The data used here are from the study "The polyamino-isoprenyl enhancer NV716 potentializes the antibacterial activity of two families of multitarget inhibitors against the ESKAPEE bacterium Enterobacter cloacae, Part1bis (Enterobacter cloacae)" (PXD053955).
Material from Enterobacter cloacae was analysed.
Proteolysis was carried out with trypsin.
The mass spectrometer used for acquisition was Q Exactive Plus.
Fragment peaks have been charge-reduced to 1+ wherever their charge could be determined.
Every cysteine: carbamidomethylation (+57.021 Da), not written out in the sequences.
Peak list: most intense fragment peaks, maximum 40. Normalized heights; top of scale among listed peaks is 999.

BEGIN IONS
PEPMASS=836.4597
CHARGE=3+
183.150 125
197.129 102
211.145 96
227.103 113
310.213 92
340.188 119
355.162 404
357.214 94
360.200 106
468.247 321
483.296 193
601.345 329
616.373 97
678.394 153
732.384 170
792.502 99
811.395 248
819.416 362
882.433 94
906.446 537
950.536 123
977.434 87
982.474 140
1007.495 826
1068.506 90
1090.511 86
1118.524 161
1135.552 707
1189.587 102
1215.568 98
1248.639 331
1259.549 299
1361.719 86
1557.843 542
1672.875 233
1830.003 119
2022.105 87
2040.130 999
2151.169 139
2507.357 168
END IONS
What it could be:
1) LPEQPLSGKPVLIQTSSMGAIGGAR (prob. 0.99)
Molecular formula: C109H187N31O34S; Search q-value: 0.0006; Residues whose order the peaks leave open: L1-P2, P5-L6, S7-K9, P10-V11, G19-I21, G22-R25
Interpreted peaks:
183.150 a2
197.129 internal PV
211.145 b2
227.103 internal PE
310.213 internal PVL
340.188 b3
355.162 internal PEQ
360.200 y4
468.247 b4
483.296 internal PLSGK
601.345 y7
732.384 y8
819.416 y9
906.446 y10
950.536 b9
1007.495 y11
1118.524 y12-NH3
1135.552 y12
1248.639 y13
1361.719 y14
1557.843 y16
1830.003 y19
2022.105 y21-H2O
2040.130 y21
2151.169 y22-NH3
2507.357 parent